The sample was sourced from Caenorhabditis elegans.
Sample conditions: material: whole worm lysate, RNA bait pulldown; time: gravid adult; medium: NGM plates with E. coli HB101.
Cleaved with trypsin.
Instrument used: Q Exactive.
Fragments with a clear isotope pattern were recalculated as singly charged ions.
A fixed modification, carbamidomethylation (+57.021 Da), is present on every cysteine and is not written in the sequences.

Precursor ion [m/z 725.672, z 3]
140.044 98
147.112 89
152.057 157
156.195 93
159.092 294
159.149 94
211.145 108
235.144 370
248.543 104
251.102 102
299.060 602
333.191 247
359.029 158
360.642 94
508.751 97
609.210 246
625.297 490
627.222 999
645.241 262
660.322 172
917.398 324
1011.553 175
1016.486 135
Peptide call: HVEFFLDQLEYEYETGR, 0.90
Formula: C100H139N23O32
Theoretical neutral mass: 2173.9956 Da
Bond coverage: 5 of 16
Protein match: DRIM domain-containing protein (utp-20, Q19545)
Organism: Caenorhabditis elegans
Neutral mass: 2173.994 Da
Order not shown by the fragments: H1-F5, L6-Q8, L9-E10, Y11-E12, Y13-E14, T15-R17
Fragment ions:
mz,ion
333.191,y3+ +TGR
625.297,y5+ +YE
917.398,y7+ +YE
660.322,b5+
1016.486,b8+ +LDQ
508.751,b8++